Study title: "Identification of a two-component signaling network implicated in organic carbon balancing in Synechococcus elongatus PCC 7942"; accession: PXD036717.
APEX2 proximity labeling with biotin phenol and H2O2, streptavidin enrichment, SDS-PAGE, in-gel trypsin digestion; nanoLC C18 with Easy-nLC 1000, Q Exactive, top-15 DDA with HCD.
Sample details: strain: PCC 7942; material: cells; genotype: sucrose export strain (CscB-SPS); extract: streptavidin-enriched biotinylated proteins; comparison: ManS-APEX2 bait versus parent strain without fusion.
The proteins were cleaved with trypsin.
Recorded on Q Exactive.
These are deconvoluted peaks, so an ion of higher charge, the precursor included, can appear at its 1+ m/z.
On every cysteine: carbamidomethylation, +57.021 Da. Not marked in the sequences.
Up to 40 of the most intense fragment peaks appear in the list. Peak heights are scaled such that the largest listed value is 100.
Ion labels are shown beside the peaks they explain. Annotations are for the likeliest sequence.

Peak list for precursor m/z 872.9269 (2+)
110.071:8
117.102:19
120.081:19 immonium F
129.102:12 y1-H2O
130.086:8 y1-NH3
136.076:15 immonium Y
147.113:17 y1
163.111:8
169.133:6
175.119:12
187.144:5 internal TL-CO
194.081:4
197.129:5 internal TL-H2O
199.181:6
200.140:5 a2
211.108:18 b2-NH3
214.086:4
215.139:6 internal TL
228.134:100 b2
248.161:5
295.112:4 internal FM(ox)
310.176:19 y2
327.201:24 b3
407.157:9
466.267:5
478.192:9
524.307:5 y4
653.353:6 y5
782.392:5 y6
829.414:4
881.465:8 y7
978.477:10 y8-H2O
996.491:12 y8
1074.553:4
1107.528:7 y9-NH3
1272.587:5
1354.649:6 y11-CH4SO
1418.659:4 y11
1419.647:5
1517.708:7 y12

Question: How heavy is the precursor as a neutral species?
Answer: (m/z − 1.00728) × 2 = 1743.839 Da.

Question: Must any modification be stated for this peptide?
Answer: Yes, specifically oxidation on M5.

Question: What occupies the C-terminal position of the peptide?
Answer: K, lysine.

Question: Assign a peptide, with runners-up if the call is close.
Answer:
1) VQVFM(ox)QDVEETLYK | 99%